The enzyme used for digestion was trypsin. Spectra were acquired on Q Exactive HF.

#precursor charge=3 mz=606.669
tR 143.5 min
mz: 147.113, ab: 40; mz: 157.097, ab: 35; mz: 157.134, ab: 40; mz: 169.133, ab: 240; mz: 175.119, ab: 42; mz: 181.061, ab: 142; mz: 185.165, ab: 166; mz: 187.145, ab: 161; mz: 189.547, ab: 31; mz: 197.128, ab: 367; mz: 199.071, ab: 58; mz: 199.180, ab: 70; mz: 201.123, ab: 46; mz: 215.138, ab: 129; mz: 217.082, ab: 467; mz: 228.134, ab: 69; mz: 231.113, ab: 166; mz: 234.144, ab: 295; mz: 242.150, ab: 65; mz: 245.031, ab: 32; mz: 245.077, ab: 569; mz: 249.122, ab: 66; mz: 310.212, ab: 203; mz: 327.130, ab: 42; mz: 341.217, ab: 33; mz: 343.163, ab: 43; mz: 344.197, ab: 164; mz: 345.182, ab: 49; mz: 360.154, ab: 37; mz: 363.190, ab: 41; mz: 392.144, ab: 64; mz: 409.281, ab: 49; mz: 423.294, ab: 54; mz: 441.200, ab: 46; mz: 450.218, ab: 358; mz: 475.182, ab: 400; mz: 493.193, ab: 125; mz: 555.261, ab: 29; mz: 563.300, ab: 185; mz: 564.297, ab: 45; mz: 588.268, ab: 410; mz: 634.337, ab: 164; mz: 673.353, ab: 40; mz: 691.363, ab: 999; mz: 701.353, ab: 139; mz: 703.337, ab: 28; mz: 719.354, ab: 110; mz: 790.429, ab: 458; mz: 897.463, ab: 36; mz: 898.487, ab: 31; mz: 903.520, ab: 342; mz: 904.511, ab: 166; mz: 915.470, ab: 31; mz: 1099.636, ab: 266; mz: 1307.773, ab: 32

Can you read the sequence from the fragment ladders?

Precursor: m/z 606.669; charge: 3+; neutral mass: 1816.985 Da.

y series, reading in from the C-terminus, initial value water plus a proton (19.018):
y1 147.113: +128.095 = K
y2 234.144: +87.031 = S
y3 363.190: +129.046 = E
y4 450.218: +87.028 = S
y5 563.300: +113.082 = L/I
y6 634.337: +71.037 = A
y7 691.363: +57.026 = G
y8 790.429: +99.066 = V
y9 903.520: +113.091 = L/I
y11 1099.636: +196.116 = perhaps P + V (order unknown)
Step from the last y ion to MH+: 718.36 = an unresolved gap

b series from the N-terminal end, starting value H+ (1.007):
b2 245.077: +244.070 = perhaps D + E, or M(+15.99) + P (order unknown)
b3 392.144: +147.067 = F
b4 493.193: +101.049 = T
b6 719.354: +226.161 = perhaps L/I + L/I
b8 915.470: +196.116 = perhaps P + V (order unknown)

These steps get as far as [244.070 Da]FT[226.161 Da][196.116 Da]LVGALSESK, leaving the gaps open. Leu and Ile weigh the same, so both are written L.

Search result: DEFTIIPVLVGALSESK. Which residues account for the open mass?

244.070 Da is DE, whose residues add up to 244.070.
226.161 Da is II, whose residues add up to 226.168.
196.116 Da is PV, whose residues add up to 196.121.
Whole peptide: calculated 1816.982 Da, measured 1816.985.

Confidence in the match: 99%
Ion assignments: 147.113 (y1) | 234.144 (y2) | 363.190 (y3) | 450.218 (y4) | 563.300 (y5) | 634.337 (y6) | 691.363 (y7) | 790.429 (y8) | 903.520 (y9) | 1099.636 (y11) | 245.077 (b2) | 392.144 (b3) | 493.193 (b4) | 719.354 (b6) | 915.470 (b8) | 345.182 (y3-H2O) | 673.353 (y7-H2O) | 1307.773 (y13-H2O) | 475.182 (b4-H2O) | 588.268 (b5-H2O) | 701.353 (b6-H2O) | 897.463 (b8-H2O) | 217.082 (a2) | 157.097 (internal-VG) | 169.133 (internal-PV-CO) | 187.145 (internal-TI-CO) | 197.128 (internal-PV) | 201.123 (internal-LS) | 215.138 (internal-TI) | 228.134 (internal-VGA) | 231.113 (internal-FT-H2O) | 242.150 (internal-GAL) | 249.122 (internal-FT) | 310.212 (internal-IPV) | 341.217 (internal-LVGA) | 409.281 (internal-PVLV) | 423.294 (internal-IIPV)